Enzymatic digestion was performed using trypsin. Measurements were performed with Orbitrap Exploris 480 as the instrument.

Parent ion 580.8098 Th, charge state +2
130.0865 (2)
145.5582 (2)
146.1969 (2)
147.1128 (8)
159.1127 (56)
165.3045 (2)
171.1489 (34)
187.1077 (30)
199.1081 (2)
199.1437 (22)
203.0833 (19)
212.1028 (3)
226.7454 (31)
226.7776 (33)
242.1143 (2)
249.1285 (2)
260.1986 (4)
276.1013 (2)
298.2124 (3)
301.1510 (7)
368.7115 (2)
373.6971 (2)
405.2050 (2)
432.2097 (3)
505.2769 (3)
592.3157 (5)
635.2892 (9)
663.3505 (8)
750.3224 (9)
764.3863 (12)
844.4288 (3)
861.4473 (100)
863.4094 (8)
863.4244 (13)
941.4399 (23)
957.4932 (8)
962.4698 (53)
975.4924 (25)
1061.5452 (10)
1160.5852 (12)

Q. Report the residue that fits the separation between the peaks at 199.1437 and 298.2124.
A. The match is valine (V): gap 99.0687, residue mass 99.0684.

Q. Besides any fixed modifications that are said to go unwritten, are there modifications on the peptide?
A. Modifications to report: none.

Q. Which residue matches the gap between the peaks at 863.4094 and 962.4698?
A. Observed 99.0604, residue mass 99.0684, matched to valine (V).

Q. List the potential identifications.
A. VVVLDHGMYK
Probability correct: 99%

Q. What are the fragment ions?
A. y1 (147.1128), y5 (635.2892), y6 (750.3224), y7 (863.4094), y7++ (432.2097), y8 (962.4698), y9 (1061.5452), b2 (199.1437), b3 (298.2124), y1-NH3 (130.0865), a2 (171.1489)

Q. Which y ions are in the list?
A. y1, y5, y6, y7, y8 and y9.

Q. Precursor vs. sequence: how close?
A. m/z (calc) = 580.8103; error = -0.8 ppm.

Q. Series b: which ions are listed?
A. b2 and b3.